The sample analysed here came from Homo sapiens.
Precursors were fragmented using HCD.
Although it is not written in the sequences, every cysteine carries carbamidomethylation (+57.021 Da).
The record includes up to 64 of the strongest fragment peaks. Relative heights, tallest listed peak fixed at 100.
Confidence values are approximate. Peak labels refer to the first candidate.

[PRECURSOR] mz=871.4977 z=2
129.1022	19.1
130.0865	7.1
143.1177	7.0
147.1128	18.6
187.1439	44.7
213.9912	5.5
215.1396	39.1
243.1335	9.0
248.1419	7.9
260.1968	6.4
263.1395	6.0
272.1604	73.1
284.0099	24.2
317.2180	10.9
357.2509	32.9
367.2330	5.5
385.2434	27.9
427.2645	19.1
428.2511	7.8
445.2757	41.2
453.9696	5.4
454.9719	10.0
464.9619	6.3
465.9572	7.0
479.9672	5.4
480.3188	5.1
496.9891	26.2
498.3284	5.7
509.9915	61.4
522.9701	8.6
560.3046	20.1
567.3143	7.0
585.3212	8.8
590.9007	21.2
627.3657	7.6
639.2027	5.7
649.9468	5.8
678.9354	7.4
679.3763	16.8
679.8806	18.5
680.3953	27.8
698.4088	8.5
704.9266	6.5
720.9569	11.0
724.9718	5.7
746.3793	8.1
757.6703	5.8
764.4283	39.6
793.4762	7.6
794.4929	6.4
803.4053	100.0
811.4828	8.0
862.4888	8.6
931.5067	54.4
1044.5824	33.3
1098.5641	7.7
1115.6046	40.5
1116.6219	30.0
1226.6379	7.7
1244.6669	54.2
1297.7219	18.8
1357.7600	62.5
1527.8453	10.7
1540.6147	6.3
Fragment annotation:
mz,ion
129.1022,y1-18
130.0865,y1-17
147.1128,y1
187.1439,a2
215.1396,b2
243.1335,LE internal
260.1968,y2
272.1604,b3
317.2180,y3
357.2509,a4
367.2330,b4-18
385.2434,b4
427.2645,y4-18
428.2511,y4-17
445.2757,y4
480.3188,b5-18
498.3284,b5
560.3046,y5
627.3657,b6
679.3763,y12^2
679.8806,y12^2+i
680.3953,b7-18
698.4088,b7
746.3793,y6
764.4283,y14^2
793.4762,b8-18
803.4053,y7
811.4828,b8
862.4888,prec-18^2
931.5067,y8
1044.5824,y9
1115.6046,y10
1226.6379,y11-18
1244.6669,y11
1297.7219,b12
1357.7600,y12
1527.8453,y14
First choice: TLGILEALKGWDQGLK
ID confidence: 0.99
Molecular formula: C80H132N20O23
Matched intensity: 75%
Protein match: Peptidyl-prolyl cis-trans isomerase FKBP14 (FKBP14, Q9NWM8)
Protein positions: 78-93
Precursor neutral mass: 1740.981 Da
Stretches of unproven order: T1-L2